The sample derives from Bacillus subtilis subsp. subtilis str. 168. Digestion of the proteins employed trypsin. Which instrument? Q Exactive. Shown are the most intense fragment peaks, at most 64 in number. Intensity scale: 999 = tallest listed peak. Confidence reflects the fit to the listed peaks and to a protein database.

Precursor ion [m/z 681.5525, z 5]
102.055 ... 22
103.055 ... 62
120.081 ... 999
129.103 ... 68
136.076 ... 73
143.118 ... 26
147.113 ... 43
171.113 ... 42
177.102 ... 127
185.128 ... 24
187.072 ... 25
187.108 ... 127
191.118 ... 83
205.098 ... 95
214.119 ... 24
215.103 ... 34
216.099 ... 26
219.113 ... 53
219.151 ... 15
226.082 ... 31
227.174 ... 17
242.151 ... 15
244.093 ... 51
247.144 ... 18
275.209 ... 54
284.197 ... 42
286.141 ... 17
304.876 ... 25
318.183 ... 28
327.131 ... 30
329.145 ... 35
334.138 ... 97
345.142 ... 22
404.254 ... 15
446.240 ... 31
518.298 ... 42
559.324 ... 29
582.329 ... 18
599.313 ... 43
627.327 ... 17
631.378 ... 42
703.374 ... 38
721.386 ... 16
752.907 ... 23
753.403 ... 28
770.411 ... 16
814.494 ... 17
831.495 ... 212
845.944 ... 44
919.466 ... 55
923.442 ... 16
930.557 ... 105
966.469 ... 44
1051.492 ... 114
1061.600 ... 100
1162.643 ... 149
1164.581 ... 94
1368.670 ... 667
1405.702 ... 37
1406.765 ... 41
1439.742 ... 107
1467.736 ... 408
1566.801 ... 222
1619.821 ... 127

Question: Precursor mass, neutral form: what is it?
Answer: 3402.726 Da, i.e. (m/z − 1.00728) × 5.

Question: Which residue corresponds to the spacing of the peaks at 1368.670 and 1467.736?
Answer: Gap: 99.066 | Match: valine (V) | Residue mass: 99.068

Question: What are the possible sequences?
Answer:
1. GFIGALLHHSGYDVVFADVNETMVSLLNEKK | firm

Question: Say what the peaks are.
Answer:
  102.055 imm E
  120.081 imm F
  129.103 y1-H2O+
  136.076 imm Y
  143.118 int IG-CO
  147.113 y1+
  171.113 int IG
  177.102 a2+
  185.128 int AL
  187.072 int AD
  187.108 int VS
  191.118 int FA-CO
  205.098 b2+
  214.119 int VN
  215.103 int DV
  216.099 int NE-CO
  219.113 int FA
  219.151 int VF-CO
  226.082 int NE-H2O
  227.174 int LL
  242.151 int IGA
  244.093 int NE
  247.144 int VF
  275.209 y2+
  286.141 int ADV
  318.183 b3+
  327.131 int NET-H2O
  329.145 int DVN
  334.138 int FAD
  345.142 int NET
  404.254 y3+
  446.240 b5+
  518.298 y4+
  559.324 b6+
  627.327 b12++
  631.378 y5+
  703.374 y12++
  752.907 y13++
  753.403 y13++ M+1
  831.495 y7+
  845.944 y15++
  919.466 y16++
  930.557 y8+
  1061.600 y9+
  1162.643 y10+
  1368.670 b13+
  1439.742 a14+
  1467.736 b14+
  1566.801 b15+
  1619.821 y14+

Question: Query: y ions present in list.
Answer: y1, y2, y3, y4, y5, y7, y8, y9, y10, y12, y13, y14, y15 and y16.

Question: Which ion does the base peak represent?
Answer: m/z 120.081 is identified as imm F, representing the immonium ion of phenylalanine.

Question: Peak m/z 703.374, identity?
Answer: m/z: 703.374 | Ion: y12++ | Description: the last 12 residues (NETMVSLLNEKK), charge 2+